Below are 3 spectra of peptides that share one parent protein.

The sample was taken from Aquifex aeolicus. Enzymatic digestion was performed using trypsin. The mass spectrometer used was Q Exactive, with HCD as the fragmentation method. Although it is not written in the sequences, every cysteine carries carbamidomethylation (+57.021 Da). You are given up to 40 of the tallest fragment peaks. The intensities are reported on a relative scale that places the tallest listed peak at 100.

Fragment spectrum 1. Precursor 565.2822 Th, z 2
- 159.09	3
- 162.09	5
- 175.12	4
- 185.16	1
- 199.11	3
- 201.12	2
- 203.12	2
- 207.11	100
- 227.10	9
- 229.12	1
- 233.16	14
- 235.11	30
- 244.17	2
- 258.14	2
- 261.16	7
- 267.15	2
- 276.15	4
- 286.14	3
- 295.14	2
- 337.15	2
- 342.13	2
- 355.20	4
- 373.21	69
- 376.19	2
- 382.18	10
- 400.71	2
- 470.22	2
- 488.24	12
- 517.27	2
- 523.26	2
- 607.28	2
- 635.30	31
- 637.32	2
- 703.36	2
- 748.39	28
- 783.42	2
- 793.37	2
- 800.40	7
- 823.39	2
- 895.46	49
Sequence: SFFLFDPEK
Confidence in the match: 0.99
Peak assignments: 276.15 y2, 373.21 y3, 488.24 y4, 635.30 y5, 748.39 y6, 895.46 y7, 235.11 b2, 382.18 b3, 258.14 y2-H2O, 355.20 y3-H2O, 470.22 y4-H2O, 207.11 a2, 199.11 int PE-CO, 227.10 int PE, 233.16 int FL-CO, 261.16 int FL, 267.15 int FF-CO, 295.14 int FF, 342.13 int DPE, 376.19 int LFD, 523.26 int FLFD

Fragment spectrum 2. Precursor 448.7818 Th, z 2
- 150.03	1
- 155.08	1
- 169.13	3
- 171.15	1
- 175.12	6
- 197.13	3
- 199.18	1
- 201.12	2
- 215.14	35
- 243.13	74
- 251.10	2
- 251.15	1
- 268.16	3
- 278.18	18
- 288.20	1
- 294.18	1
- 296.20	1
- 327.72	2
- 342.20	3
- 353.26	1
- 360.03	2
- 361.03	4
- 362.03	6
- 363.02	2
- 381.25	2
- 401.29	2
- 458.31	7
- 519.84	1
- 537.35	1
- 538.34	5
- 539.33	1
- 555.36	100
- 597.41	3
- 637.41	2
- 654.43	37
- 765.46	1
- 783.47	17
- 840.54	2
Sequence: IEVPGLIR
Confidence in the match: 0.99
Peak assignments: 175.12 y1, 288.20 y2, 401.29 y3, 458.31 y4, 555.36 y5, 278.18 y5^2, 654.43 y6, 327.72 y6^2, 783.47 y7, 243.13 b2, 342.20 b3, 538.34 y5-NH3, 637.41 y6-NH3, 765.46 y7-H2O, 215.14 a2, 155.08 int PG, 169.13 int VP-CO, 197.13 int VP, 268.16 int PGL, 381.25 int PGLI

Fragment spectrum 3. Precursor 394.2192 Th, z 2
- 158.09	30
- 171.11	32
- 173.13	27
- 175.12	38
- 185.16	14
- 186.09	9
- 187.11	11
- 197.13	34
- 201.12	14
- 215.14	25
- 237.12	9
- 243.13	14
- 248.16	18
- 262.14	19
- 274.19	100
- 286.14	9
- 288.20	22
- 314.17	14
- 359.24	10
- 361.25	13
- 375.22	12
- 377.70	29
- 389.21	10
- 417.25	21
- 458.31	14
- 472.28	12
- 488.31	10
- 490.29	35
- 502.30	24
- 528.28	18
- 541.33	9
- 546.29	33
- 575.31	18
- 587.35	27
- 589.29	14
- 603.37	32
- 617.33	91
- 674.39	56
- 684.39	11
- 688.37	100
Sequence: VADIDVR
Confidence in the match: 0.99
Peak assignments: 175.12 y1, 274.19 y2, 389.21 y3, 502.30 y4, 617.33 y5, 171.11 b2, 286.14 b3, 158.09 y1-NH3
Likely also present: LSEVIAR, 2+, precursor 394.24. Ions: 201.12 b2, 359.24 y3, 458.31 y4, 587.35 y5, 674.39 y6

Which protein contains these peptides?
SoxAX cytochrome complex subunit A (aq_1807, O67673).

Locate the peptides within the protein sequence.
VADIDVR (89-95), SFFLFDPEK (216-224), IEVPGLIR (260-267).

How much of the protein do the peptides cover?
They cover 9% of the protein, 24 of its 267 residues.